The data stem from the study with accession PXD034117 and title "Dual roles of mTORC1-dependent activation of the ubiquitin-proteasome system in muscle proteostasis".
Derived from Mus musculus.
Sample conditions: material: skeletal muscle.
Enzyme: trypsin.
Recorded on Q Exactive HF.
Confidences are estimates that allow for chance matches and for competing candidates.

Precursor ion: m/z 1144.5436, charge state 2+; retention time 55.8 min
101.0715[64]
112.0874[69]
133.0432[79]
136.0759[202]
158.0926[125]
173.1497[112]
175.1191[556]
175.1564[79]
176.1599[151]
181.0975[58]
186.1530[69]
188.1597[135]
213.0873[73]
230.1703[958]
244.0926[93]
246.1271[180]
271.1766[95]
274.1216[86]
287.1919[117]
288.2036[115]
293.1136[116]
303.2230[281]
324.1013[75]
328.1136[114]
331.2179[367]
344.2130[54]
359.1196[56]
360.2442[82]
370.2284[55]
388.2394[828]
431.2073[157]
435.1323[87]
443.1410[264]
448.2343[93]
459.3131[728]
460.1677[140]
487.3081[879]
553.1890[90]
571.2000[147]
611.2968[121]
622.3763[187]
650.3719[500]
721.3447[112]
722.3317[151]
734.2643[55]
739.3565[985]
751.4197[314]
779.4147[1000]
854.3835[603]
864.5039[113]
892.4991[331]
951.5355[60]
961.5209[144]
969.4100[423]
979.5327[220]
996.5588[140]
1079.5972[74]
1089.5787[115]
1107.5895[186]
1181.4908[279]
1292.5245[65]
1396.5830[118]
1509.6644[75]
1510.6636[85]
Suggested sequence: (tmt)-TGVYELSQPDDDQYC(cam)LR [99%]
Modified residues: a TMT 6/10/11-plex tag on the N-terminus and carbamidomethylation on C15; Chemical formula: C95[13C]4H151N24[15N]O35S; Calculated mass: 2287.0630 Da; Error: +4.2 ppm; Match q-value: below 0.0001; Protein: Striated muscle-specific serine/threonine-protein kinase (Speg, Q62407); Organism: Mus musculus; Precursor neutral mass: 2287.073 Da; Order not shown by the fragments: P9-D10
What each peak is: 101.0715: imm. Q, 112.0874: imm. R-NH3, 133.0432: imm. C(cam), 136.0759: imm. Y, 158.0926: y1-NH3, 175.1191: y1, 213.0873: internal-PD, 230.1703: intact tag, 244.0926: internal-DQ, 246.1271: internal-C(cam)L-CO, 271.1766: y2-NH3, 274.1216: internal-C(cam)L, 288.2036: y2, 293.1136: internal-YE, 303.2230: a1, 324.1013: internal-YC(cam), 328.1136: internal-PDD, 331.2179: b1, 359.1196: internal-DDQ, 360.2442: a2, 370.2284: b2-H2O, 388.2394: b2, 431.2073: y3-NH3, 443.1410: internal-PDDD, 448.2343: y3, 459.3131: a3, 487.3081: b3, 571.2000: internal-PDDDQ, 611.2968: y4, 622.3763: a4, 650.3719: b4, 722.3317: y5-NH3, 734.2643: internal-PDDDQY, 739.3565: y5, 751.4197: a5, 779.4147: b5, 854.3835: y6, 864.5039: a6, 892.4991: b6, 951.5355: a7, 961.5209: b7-H2O, 969.4100: y7, 979.5327: b7, 1079.5972: a8, 1089.5787: b8-H2O, 1107.5895: b8, 1181.4908: y9, 1292.5245: y10-NH3, 1396.5830: y11, 1509.6644: y12, 1510.6636: y12 isotope